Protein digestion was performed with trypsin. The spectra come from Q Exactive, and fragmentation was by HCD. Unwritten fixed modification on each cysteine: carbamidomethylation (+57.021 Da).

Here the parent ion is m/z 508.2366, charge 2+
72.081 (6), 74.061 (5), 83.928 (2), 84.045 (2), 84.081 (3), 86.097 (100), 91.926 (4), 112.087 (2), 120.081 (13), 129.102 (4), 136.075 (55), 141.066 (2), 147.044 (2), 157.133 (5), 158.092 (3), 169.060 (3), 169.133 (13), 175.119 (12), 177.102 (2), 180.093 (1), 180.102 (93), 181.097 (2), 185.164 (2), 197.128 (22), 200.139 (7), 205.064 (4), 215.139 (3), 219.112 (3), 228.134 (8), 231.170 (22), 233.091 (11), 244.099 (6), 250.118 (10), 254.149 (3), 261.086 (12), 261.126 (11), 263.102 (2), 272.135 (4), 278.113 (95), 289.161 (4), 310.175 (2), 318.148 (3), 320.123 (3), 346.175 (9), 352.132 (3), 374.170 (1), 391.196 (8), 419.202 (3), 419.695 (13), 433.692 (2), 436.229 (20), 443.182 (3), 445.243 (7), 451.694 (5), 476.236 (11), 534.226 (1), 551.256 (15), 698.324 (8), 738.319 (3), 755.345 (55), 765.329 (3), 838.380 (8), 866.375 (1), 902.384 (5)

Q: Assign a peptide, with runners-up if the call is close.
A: LM(ox)GFDFNR (confidence 99%)

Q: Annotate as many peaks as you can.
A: Imm-L/I 86.097; y6 755.345; b2-CH4SO 197.128; y3 436.229; y4 551.256; Imm-F 120.081; y7-CH4SO^2 419.695; y1 175.119; b2 261.126; precursor-CH4SO^2 476.236; y5 698.324; y7-CH4SO 838.380; y7 902.384; y7^2 451.694; y2-NH3 272.135; y2 289.161; b3 318.148; y3-NH3 419.202; b3-CH4SO 254.149; y6-NH3 738.319; int. GFD 320.123; y1-NH3 158.092; int. M(ox)GF 352.132; y7-NH3^2 443.182; Imm-R-NH3 112.087; y4-NH3 534.226

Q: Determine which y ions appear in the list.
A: y1, y2, y3, y4, y5, y6 and y7.

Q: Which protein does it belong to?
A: Metal-dependent carboxypeptidase (ctaQ, B5Y9R3, Coprothermobacter proteolyticus), residues 212 to 219.